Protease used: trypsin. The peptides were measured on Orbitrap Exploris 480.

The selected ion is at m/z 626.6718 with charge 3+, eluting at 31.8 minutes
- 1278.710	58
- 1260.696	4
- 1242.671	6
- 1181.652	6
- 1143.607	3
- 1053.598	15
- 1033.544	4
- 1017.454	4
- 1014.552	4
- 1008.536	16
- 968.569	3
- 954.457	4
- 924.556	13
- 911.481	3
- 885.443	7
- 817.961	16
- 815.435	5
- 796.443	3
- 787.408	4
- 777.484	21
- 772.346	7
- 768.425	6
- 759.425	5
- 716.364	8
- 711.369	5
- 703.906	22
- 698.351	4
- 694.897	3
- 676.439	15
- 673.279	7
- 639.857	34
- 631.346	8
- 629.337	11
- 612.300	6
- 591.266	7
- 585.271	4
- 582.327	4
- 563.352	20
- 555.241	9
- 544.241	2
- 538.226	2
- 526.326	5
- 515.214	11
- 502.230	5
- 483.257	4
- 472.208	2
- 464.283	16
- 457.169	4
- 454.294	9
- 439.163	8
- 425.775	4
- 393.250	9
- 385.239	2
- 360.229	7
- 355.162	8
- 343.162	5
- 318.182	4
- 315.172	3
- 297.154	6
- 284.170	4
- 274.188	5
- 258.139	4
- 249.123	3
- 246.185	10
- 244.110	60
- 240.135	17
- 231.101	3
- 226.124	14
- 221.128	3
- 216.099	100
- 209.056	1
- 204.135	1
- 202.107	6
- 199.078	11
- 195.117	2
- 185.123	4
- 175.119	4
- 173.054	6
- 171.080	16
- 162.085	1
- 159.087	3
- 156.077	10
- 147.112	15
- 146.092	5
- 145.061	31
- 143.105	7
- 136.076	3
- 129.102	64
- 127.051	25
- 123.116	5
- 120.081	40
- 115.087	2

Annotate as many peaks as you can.
y1 +K at 147.112, y2 +V at 246.185, y3 +F at 393.250, y4 +A at 464.283, y5 +V at 563.352, y6 +I at 676.439, y7 +T at 777.484, y8 +F at 924.556, y9 +E at 1053.598, y10 +Q at 1181.652, y11 +P at 1278.710, y11++ at 639.857, y12++ +K at 703.906, y13++ +E at 768.425, y14++ +V at 817.961, b1 +(+57.02)-D at 173.054, b3 +AV at 343.162, b4 +E at 472.208, b8 at 954.457, y1-H2O at 129.102, y10-H2O++ at 582.327, y11-H2O at 1260.696, y11-NH3++ at 631.346, y12-H2O++ at 694.897, y13-H2O++ at 759.425, a1 at 145.061, a2 at 216.099, a3 at 315.172, internal FT-CO at 221.128, internal FT at 249.123, internal VAF at 318.182, internal PQE at 355.162, internal EKPQ at 483.257, internal PQEF at 502.230, internal PQEFTI at 716.364, immonium F at 120.081

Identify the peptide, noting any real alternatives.
(+57.02)-DAVEKPQEFTIVAFVK 0.85

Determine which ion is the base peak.
The m/z 216.099 peak is a2, meaning the first 2 residues (DA), charge 1+, minus CO.

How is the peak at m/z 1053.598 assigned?
What appears at m/z 1053.598 is y9, namely the last 9 residues (EFTIVAFVK), charge 1+.